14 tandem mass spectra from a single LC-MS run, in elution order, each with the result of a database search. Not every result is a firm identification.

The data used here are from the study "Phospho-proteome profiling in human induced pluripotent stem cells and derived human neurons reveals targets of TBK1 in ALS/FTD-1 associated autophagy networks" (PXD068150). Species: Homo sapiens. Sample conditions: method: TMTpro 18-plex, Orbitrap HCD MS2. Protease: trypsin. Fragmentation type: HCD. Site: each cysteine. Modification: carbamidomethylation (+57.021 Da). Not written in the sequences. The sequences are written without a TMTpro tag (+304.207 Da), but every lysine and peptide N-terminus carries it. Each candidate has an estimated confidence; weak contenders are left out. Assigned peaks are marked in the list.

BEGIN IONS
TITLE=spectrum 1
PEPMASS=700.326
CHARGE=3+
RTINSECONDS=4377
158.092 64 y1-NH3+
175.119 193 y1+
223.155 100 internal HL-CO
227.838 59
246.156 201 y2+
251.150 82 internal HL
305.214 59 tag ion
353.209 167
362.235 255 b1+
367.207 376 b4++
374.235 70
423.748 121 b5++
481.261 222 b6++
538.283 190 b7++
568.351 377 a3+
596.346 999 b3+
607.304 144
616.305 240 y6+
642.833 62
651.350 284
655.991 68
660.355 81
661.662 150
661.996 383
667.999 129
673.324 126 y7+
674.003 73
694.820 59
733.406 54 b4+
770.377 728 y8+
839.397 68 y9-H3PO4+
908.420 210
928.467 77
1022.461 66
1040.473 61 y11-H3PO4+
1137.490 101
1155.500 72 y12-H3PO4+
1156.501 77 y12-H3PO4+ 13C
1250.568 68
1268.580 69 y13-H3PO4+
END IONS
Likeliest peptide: GPHHLDNSS[Phospho]PGPGSEAR
Assignment confidence: 0.95
Elemental formula: C78[13C]7H133N26[15N]2O32P
Backbone bonds with an ion: 11 of 16
Source protein: Ataxin-2-like protein (ATXN2L, Q8WWM7)
Residues: 383-399
Organism: Homo sapiens
Measured neutral mass: 2097.956 Da

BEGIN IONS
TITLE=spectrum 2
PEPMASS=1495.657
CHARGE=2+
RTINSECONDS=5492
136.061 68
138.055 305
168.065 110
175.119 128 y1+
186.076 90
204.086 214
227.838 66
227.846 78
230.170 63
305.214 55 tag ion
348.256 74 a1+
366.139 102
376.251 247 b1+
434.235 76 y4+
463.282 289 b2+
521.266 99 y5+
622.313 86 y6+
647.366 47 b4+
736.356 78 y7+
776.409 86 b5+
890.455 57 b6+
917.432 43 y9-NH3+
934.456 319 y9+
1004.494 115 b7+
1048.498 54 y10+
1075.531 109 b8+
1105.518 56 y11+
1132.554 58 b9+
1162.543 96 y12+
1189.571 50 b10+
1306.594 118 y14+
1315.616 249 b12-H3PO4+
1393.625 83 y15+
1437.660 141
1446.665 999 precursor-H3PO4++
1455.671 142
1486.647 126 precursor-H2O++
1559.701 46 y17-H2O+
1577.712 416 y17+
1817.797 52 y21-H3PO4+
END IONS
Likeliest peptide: ASPSENNAGGGS[Phospho]PSSGSGGNPTNTSGTTR
Assignment confidence: 0.99
Elemental formula: C107[13C]7H186N37[15N]2O53P
Backbone bonds with an ion: 21 of 28
Source protein: SNF-related serine/threonine-protein kinase (SNRK, Q9NRH2)
Residues: 596-624
Organism: Homo sapiens
Measured neutral mass: 2989.299 Da

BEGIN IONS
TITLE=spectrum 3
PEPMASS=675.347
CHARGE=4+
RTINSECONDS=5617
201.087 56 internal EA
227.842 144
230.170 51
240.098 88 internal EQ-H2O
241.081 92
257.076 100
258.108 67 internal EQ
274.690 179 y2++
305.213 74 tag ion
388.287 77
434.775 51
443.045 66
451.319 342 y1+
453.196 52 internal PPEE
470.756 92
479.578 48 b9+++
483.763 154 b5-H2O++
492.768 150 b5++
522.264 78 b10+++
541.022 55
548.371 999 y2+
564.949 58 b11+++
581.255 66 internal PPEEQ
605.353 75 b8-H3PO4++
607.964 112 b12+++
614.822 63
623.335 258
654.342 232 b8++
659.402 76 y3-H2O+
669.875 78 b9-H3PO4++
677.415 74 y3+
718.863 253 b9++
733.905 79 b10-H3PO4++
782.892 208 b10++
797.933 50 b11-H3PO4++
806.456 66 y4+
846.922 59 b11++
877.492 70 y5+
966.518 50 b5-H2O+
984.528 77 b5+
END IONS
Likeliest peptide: RRS[Phospho]VTPPEEQQEAEEPK
Assignment confidence: 0.55
Alternative assignments: RRSVT[Phospho]PPEEQQEAEEPK, probability 0.40
Localization is not certain.
Source protein: M-phase inducer phosphatase 2 (CDC25B, P30305)
Residues: 351-367
Organism: Homo sapiens
Measured neutral mass: 2697.359 Da

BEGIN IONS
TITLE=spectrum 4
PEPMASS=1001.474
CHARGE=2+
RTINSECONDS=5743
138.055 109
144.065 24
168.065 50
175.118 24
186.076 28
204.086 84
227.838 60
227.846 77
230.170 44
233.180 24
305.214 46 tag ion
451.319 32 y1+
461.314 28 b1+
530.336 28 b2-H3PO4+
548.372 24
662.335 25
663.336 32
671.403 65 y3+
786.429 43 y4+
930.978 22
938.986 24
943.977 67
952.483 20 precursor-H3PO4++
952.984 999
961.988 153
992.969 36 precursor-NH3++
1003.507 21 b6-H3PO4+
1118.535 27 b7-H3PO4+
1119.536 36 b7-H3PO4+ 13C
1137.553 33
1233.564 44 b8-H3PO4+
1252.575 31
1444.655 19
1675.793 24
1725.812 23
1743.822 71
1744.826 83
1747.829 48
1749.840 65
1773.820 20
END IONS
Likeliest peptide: RS[Phospho]NEETDDYGK
Assignment confidence: 0.65
Alternative assignments: RSNEET[Phospho]DDYGK, probability 0.25
Localization is not certain.
Source protein: Cyclin-dependent kinase 12 (CDK12, Q9NYV4)
Residues: 153-163
Organism: Homo sapiens
Measured neutral mass: 2000.933 Da

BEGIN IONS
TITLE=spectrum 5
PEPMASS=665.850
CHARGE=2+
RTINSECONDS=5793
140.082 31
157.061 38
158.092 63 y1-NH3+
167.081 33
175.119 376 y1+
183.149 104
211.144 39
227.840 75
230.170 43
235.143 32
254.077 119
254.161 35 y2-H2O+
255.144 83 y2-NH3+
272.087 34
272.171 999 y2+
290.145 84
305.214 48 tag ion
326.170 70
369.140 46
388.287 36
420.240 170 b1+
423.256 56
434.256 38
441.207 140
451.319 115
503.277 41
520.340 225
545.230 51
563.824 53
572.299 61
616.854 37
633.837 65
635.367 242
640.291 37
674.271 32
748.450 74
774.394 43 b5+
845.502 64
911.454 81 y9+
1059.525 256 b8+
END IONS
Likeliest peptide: DPAGEAVDPR
Assignment confidence: 0.90
Elemental formula: C50[13C]7H92N14[15N]2O20
Backbone bonds with an ion: 4 of 9
Source protein: Zinc finger CCHC domain-containing protein 3 (ZCCHC3, Q9NUD5)
Residues: 103-112
Organism: Homo sapiens
Measured neutral mass: 1329.685 Da

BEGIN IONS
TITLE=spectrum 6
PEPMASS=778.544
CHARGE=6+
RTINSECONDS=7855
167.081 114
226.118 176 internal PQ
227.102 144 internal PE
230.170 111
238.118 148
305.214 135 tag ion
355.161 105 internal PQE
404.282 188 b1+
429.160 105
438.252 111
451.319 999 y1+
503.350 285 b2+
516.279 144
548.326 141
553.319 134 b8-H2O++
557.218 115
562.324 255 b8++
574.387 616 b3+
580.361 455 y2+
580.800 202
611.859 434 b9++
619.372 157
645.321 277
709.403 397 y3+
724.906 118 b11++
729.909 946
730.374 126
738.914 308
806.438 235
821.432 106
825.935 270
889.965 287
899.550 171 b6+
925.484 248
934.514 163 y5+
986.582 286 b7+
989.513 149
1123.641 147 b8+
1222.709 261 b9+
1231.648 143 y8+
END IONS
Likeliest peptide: VVAPVESHVPESNQAQGES[Phospho]PAANEGTTVQHPEAPQEEK
Assignment confidence: 0.65
Alternative assignments: VVAPVESHVPES[Phospho]NQAQGESPAANEGTTVQHPEAPQEEK, probability 0.10; VVAPVESHVPESNQAQGESPAANEGTT[Phospho]VQHPEAPQEEK, probability 0.05; VVAPVESHVPESNQAQGESPAANEGT[Phospho]TVQHPEAPQEEK, probability 0.05
Localization is not certain.
Source protein: Msx2-interacting protein (SPEN, Q96T58)
Residues: 2348-2385
Organism: Homo sapiens
Measured neutral mass: 4665.220 Da

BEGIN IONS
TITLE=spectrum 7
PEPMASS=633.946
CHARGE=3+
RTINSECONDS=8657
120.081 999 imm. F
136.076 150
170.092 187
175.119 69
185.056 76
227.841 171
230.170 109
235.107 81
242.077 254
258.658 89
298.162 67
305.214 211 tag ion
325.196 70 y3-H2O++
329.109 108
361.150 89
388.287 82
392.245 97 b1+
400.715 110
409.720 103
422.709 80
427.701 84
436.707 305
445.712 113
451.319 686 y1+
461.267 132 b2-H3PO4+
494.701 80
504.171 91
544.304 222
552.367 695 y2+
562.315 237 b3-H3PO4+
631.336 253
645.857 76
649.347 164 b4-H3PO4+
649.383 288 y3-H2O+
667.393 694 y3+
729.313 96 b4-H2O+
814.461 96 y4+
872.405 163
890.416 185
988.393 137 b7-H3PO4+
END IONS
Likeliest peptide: SS[Phospho]TSGS[Phospho]DFDTK
Assignment confidence: 0.75
Alternative assignments: SST[Phospho]SGS[Phospho]DFDTK, probability 0.10; SSTS[Phospho]GS[Phospho]DFDTK, probability 0.05; SS[Phospho]TS[Phospho]GSDFDTK, probability 0.05
Localization is not certain.
Source protein: Transcriptional regulator ATRX (ATRX, P46100)
Residues: 783-793
Organism: Homo sapiens
Measured neutral mass: 1898.816 Da

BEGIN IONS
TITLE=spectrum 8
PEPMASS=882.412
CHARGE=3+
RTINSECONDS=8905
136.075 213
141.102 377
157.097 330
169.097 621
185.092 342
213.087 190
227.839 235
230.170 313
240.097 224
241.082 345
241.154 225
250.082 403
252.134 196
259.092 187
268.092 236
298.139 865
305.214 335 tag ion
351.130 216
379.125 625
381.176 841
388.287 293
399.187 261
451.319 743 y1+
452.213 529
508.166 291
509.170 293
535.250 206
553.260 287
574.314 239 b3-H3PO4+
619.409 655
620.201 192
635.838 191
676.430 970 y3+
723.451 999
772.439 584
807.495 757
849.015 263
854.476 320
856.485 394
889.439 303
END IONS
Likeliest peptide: AES[Phospho]PESSAIESTQST[Phospho]PQK
Assignment confidence: 0.20
Alternative assignments: AES[Phospho]PES[Phospho]SAIESTQSTPQK, probability 0.10; AES[Phospho]PESSAIESTQS[Phospho]TPQK, probability 0.05; AES[Phospho]PESS[Phospho]AIESTQSTPQK, probability 0.05
Localization is not certain.
Measured neutral mass: 2644.214 Da

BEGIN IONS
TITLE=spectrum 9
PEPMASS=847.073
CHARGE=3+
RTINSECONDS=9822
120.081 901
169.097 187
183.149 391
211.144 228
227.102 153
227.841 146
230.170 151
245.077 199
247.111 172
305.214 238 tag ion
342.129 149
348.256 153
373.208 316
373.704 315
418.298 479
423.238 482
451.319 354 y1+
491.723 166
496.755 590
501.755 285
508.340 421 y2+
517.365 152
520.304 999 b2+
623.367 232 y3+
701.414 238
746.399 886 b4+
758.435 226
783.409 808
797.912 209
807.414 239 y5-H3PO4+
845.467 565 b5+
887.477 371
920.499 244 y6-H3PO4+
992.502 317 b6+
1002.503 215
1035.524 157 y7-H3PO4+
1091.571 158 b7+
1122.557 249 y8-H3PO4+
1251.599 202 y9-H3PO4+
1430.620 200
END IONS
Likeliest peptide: TNPEVM[Oxidation]VVESDLS[Phospho]DDGK
Assignment confidence: 0.99
Elemental formula: C91[13C]14H174N21[15N]4O42PS
Backbone bonds with an ion: 8 of 16
Source protein: Cell division cycle-associated 7-like protein (CDCA7L, Q96GN5)
Residues: 96-112
Organism: Homo sapiens
Measured neutral mass: 2538.197 Da

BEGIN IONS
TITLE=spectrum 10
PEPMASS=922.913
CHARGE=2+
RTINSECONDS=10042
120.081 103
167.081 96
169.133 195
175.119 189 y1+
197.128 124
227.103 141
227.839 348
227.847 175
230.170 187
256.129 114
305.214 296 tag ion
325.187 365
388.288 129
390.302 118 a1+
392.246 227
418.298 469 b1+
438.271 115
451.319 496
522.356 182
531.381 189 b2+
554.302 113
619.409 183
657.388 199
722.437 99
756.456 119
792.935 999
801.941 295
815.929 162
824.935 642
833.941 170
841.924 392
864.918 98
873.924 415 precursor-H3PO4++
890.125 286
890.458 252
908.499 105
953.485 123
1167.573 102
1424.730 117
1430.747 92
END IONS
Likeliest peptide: ILS[Phospho]QSTDS[Phospho]LNM[Oxidation]R
Assignment confidence: 0.30
Alternative assignments: ILS[Phospho]QS[Phospho]TDSLNM[Oxidation]R, probability 0.15; ILSQS[Phospho]TDS[Phospho]LNM[Oxidation]R, probability 0.15; ILS[Phospho]QST[Phospho]DSLNM[Oxidation]R, probability 0.10
Localization is not certain.
Measured neutral mass: 1843.811 Da

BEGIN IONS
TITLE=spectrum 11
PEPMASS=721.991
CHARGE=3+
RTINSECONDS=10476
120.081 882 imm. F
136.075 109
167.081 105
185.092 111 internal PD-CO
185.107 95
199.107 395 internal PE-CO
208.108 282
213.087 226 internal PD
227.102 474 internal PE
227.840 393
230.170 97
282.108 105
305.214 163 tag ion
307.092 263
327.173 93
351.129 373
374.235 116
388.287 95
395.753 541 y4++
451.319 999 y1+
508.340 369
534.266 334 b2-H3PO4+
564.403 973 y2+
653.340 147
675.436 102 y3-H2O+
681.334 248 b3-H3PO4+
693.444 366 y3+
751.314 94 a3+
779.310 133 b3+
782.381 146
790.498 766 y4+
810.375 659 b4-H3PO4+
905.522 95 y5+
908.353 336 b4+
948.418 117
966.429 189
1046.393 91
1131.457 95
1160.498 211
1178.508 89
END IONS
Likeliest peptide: S[Phospho]CFESS[Phospho]PDPELK
Assignment confidence: 0.75
Alternative assignments: S[Phospho]CFES[Phospho]SPDPELK, probability 0.20
Localization is not certain.
Source protein: Serine/arginine repetitive matrix protein 2 (SRRM2, Q9UQ35)
Residues: 871-882
Organism: Homo sapiens
Measured neutral mass: 2162.951 Da

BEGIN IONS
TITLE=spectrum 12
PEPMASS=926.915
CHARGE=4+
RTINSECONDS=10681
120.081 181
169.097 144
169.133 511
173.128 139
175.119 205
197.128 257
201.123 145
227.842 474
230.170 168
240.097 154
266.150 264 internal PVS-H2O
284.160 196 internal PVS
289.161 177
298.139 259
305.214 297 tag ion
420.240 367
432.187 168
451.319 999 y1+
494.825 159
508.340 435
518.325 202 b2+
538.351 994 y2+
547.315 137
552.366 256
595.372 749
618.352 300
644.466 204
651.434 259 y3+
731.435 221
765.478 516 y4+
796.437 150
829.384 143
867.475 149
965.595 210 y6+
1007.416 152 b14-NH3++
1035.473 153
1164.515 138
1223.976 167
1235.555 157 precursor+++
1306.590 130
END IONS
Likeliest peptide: NVRSDIS[Phospho]DQEEDEES[Phospho]EGCPVSINLSK
Assignment confidence: 0.35
Alternative assignments: NVRS[Phospho]DIS[Phospho]DQEEDEESEGCPVSINLSK, probability 0.25; NVRS[Phospho]DISDQEEDEES[Phospho]EGCPVSINLSK, probability 0.25
Localization is not certain.
Source protein: Pericentriolar material 1 protein (PCM1, Q15154)
Residues: 1762-1787
Organism: Homo sapiens
Measured neutral mass: 3703.631 Da

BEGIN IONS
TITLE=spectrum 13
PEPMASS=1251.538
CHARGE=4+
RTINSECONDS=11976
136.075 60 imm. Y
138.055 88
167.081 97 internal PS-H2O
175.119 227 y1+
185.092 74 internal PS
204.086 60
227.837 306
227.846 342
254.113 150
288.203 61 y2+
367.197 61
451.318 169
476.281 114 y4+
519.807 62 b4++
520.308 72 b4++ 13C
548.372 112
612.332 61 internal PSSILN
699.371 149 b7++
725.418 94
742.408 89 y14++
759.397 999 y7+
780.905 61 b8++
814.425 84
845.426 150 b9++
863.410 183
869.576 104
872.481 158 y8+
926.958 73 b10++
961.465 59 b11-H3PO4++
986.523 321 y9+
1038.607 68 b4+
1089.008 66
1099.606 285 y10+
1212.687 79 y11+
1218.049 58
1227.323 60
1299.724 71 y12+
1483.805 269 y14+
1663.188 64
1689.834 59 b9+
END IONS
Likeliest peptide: GEKDETEYEYS[Phospho]GSEEEEEENDS[Phospho]GEPSSILNLPGESTLR
Assignment confidence: 0.40
Alternative assignments: GEKDETEYEYS[Phospho]GS[Phospho]EEEEEENDSGEPSSILNLPGESTLR, probability 0.35; GEKDETEYEYSGS[Phospho]EEEEEENDS[Phospho]GEPSSILNLPGESTLR, probability 0.10
Localization is not certain.
Source protein: TRAF2 and NCK-interacting protein kinase (TNIK, Q9UKE5)
Residues: 314-351
Organism: Homo sapiens
Measured neutral mass: 5002.123 Da

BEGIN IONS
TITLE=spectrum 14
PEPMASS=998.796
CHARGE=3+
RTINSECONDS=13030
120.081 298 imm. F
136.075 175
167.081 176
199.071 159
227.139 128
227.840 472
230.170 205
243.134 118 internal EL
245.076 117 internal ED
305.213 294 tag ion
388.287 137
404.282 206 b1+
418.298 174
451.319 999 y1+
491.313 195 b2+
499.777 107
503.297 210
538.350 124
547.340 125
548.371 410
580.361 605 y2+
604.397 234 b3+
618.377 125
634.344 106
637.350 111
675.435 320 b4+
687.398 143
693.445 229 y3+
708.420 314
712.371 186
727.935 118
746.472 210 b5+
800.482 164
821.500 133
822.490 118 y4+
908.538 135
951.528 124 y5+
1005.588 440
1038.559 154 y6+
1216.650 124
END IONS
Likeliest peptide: VSIAAEDDT[Phospho]LDNT[Phospho]FSEELEK
Assignment confidence: 0.90
Alternative assignments: VSIAAEDDT[Phospho]LDNTFS[Phospho]EELEK, probability 0.05
Localization is not certain.
Elemental formula: C110[13C]14H200N24[15N]4O52P2
Backbone bonds with an ion: 11 of 19
Source protein: Centrosome-associated protein 350 (CEP350, Q5VT06)
Residues: 2677-2696
Organism: Homo sapiens
Measured neutral mass: 2993.366 Da